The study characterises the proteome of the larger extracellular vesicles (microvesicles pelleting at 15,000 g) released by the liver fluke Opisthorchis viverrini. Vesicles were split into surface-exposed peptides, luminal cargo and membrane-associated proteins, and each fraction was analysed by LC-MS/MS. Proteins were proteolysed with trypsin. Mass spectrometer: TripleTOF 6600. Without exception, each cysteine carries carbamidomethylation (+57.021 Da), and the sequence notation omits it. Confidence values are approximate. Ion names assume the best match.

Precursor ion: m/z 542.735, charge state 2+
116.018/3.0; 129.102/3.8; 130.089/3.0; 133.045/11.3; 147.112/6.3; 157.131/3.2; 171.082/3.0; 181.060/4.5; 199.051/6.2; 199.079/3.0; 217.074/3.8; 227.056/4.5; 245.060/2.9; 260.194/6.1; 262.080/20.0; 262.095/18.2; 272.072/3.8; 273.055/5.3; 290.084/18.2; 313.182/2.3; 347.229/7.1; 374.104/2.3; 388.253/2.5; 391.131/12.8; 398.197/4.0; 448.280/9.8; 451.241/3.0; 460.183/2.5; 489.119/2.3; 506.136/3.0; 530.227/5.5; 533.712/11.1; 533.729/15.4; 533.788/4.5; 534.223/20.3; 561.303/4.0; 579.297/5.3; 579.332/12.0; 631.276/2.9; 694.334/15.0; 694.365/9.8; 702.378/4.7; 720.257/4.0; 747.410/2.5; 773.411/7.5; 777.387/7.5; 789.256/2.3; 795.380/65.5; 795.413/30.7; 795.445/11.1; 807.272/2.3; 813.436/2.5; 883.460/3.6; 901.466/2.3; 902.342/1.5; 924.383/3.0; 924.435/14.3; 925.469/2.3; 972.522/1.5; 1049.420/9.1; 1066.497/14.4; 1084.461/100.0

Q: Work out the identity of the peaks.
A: 147.112 -> y1; 260.194 -> y2; 347.229 -> y3; 448.280 -> y4; 694.334 -> y6; 795.380 -> y7; 398.197 -> y7 2+; 924.435 -> y8; 290.084 -> b2; 391.131 -> b3; 129.102 -> y1-H2O; 561.303 -> y5-H2O; 777.387 -> y7-H2O; 272.072 -> b2-H2O; 807.272 -> b7-H2O; 133.045 -> a1; 533.729 -> parent-H2O 2+; 534.223 -> parent-NH3 2+; 1084.461 -> parent

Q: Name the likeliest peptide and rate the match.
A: CETDMTSIK
Est. probability: 0.99
Other contenders: none in contention

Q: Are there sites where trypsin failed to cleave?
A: The peptide contains none.

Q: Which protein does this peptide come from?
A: Annexin (T265_09134, A0A074ZHV1), residues 301 to 309; it is shared, with other genes numbering 1.

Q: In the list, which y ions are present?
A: y1, y2, y3, y4, y6, y7 and y8.